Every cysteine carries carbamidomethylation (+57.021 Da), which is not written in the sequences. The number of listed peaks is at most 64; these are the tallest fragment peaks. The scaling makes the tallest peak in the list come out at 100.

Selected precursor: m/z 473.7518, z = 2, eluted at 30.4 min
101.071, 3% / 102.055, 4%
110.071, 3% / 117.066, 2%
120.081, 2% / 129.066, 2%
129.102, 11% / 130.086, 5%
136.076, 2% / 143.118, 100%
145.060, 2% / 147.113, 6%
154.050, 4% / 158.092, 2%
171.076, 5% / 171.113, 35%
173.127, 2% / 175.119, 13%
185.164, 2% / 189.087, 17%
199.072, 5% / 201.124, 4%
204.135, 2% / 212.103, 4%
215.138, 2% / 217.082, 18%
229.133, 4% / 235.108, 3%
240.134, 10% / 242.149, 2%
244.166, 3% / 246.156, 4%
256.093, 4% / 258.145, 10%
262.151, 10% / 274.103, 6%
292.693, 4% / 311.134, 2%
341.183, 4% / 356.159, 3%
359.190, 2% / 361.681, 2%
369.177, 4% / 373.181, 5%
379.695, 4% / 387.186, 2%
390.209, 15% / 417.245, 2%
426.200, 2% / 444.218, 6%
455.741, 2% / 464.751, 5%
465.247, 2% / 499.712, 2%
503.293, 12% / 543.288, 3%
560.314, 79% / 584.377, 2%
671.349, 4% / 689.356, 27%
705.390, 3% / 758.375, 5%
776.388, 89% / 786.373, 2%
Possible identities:
* GLSEGLQSR (99%)
Monoisotopic mass: 945.4880 Da
Precursor mass error: +1.1 ppm
Matched intensity: 82%
Measured neutral mass: 945.489 Da
Order not shown by the fragments: G1-L2
Peak annotations: 175.119 = y1; 262.151 = y2; 390.209 = y3; 503.293 = y4; 560.314 = y5; 689.356 = y6; 776.388 = y7; 171.113 = b2; 258.145 = b3; 387.186 = b4; 158.092 = y1-NH3; 373.181 = y3-NH3; 543.288 = y5-NH3; 671.349 = y6-H2O; 758.375 = y7-H2O; 379.695 = y7-H2O++; 240.134 = b3-H2O; 369.177 = b4-H2O; 426.200 = b5-H2O; 143.118 = a2; 359.190 = a4; 173.127 = internal-LS-CO; 189.087 = internal-SE-CO; 199.072 = internal-SE-H2O; 201.124 = internal-LS; 217.082 = internal-SE; 242.149 = internal-LQ; 256.093 = internal-SEG-H2O; 274.103 = internal-SEG; 101.071 = Q immonium; 102.055 = E immonium

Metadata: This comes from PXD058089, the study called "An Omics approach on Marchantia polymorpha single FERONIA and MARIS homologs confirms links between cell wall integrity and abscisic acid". Species of origin: Marchantia polymorpha. Experimental condition: run type: fraction series; material: thallus with rhizoids; pooled conditions: Tak-1, Tak-2, Mpfer-1, Mpmri-1; extract: strong cation exchange fractionation; fraction: SCX fraction 6. Proteolytic enzyme: trypsin. The fragmentation method was HCD, and the measurements were made on Q Exactive Plus.